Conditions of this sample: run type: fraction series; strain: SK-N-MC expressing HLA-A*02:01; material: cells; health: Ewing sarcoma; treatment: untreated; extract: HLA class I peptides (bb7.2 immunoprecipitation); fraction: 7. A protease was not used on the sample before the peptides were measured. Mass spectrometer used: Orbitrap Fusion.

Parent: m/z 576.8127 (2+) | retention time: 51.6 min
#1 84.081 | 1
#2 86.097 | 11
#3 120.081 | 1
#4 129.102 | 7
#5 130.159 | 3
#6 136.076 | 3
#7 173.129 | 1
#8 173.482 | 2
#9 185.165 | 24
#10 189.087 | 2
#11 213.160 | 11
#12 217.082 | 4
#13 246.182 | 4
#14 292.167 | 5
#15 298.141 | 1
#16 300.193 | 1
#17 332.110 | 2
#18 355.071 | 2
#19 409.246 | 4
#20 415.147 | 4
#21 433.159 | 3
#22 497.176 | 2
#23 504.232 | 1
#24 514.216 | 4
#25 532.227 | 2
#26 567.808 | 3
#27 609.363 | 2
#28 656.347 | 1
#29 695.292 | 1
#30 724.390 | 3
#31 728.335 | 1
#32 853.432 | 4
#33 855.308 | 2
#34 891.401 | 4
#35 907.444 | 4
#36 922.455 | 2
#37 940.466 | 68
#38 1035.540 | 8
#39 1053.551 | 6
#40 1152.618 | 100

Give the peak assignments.
84.081 immonium K-NH3
86.097 immonium L/I
136.076 immonium Y
185.165 a2
189.087 SE-CO internal
213.160 b2
217.082 SE internal
246.182 y2
292.167 YK internal
300.193 b3
332.110 SED internal
409.246 y3
433.159 SEDT internal
567.808 parent-H2O^2
609.363 y5
724.390 y6
853.432 y7
907.444 b8
922.455 y8-H2O
940.466 y8
1035.540 b9
1053.551 y9
1152.618 parent

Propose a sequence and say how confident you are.
VISEDTVYKV [99%]

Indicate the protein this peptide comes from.
WD repeat-containing protein 76 (WDR76, Q9H967), residues 302 to 311.

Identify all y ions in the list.
y2, y3, y5, y6, y7, y8 and y9.

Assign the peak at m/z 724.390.
The peak at m/z 724.390 is assigned to y6, which represents the last 6 residues (DTVYKV), charge 1+.